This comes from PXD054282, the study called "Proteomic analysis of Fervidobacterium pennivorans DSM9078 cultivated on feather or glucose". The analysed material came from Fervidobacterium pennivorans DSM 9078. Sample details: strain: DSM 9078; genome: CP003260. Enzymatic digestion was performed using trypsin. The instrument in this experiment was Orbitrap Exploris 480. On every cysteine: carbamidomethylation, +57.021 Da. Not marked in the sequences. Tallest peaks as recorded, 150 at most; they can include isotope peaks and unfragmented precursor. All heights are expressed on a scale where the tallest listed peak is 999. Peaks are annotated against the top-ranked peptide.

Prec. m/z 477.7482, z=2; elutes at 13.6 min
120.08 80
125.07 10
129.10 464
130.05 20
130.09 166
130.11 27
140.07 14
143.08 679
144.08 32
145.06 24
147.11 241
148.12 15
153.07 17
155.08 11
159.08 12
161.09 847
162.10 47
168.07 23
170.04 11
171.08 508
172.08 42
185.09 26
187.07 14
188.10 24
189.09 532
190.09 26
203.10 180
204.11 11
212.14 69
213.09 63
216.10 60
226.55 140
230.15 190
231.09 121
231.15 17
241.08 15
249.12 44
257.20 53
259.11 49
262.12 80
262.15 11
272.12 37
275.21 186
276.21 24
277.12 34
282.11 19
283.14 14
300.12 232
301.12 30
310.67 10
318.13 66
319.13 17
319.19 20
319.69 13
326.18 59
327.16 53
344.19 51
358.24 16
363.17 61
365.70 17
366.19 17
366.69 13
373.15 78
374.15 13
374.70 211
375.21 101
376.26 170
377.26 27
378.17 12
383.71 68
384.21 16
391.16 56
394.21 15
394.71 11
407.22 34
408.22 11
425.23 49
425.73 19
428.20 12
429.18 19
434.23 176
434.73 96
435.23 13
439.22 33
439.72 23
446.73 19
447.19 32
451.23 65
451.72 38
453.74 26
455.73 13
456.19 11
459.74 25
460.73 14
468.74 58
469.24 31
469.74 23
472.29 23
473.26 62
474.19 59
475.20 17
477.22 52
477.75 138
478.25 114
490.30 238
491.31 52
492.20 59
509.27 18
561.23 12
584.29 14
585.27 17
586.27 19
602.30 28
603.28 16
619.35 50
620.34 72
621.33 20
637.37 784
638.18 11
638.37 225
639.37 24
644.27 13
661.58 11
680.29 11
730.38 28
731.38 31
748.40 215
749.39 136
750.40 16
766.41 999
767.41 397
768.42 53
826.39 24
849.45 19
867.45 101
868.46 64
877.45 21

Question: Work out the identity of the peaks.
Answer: 147.11 is y1 +K; 275.21 is y2 +K; 376.26 is y3 +T; 490.30 is y4 +N; 637.37 is y5 +F; 319.19 is y5++; 766.41 is y6 +E; 383.71 is y6++; 867.45 is y7 +T; 434.23 is y7++; 189.09 is b2 +ST; 318.13 is b3 +E; 680.29 is b6 +FNT; 129.10 is y1-H2O; 130.09 is y1-NH3; 257.20 is y2-H2O; 358.24 is y3-H2O; 472.29 is y4-H2O; 619.35 is y5-H2O; 620.34 is y5-NH3; 310.67 is y5-NH3++; 748.40 is y6-H2O; 374.70 is y6-H2O++; 849.45 is y7-H2O; 425.23 is y7-H2O++; 171.08 is b2-H2O; 300.12 is b3-H2O; 447.19 is b4-H2O; 561.23 is b5-H2O; 161.09 is a2; 468.74 is p-H2O++; 477.75 is p++; 188.10 is int NT-CO; 212.14 is int TK-H2O; 216.10 is int NT; 230.15 is int TK; 249.12 is int EF-CO; 259.11 is int EF-H2O; 262.12 is int FN; 277.12 is int EF; 326.18 is int NTK-H2O; 344.19 is int NTK; 363.17 is int FNT; 378.17 is int TEF; 120.08 is imm(F); 130.11 is y1-H2O isotope; 148.12 is y1 isotope; 162.10 is a2 isotope; 172.08 is b2-H2O isotope; 190.09 is b2 isotope; 231.15 is int TK isotope; 276.21 is y2 isotope; 301.12 is b3-H2O isotope; 319.13 is b3 isotope; 319.69 is y5++ isotope; 375.21 is y6-H2O++ isotope; 377.26 is y3 isotope; 384.21 is y6++ isotope; 425.73 is y7-H2O++ isotope; 434.73 is y7++ isotope; 435.23 is y7++ 2nd isotope; 469.24 is p-H2O++ isotope; 469.74 is p-H2O++ 2nd isotope; 478.25 is p++ isotope; 638.37 is y5 isotope; 749.39 is y6-H2O isotope; 750.40 is y6-H2O 2nd isotope; 767.41 is y6 isotope; 768.42 is y6 2nd isotope; 868.46 is y7 isotope

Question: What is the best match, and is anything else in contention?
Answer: STEFNTKK, 99%

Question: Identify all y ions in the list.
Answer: y1, y2, y3, y4, y5, y6 and y7.

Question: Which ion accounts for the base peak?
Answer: m/z 766.41 is labelled y6, which refers to the last 6 residues (EFNTKK), charge 1+.

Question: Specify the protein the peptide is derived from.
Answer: Flagellin (Ferpe_1852, H9UEF9), residues 127 to 134.

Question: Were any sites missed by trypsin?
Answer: The sequence shows 1: after K7.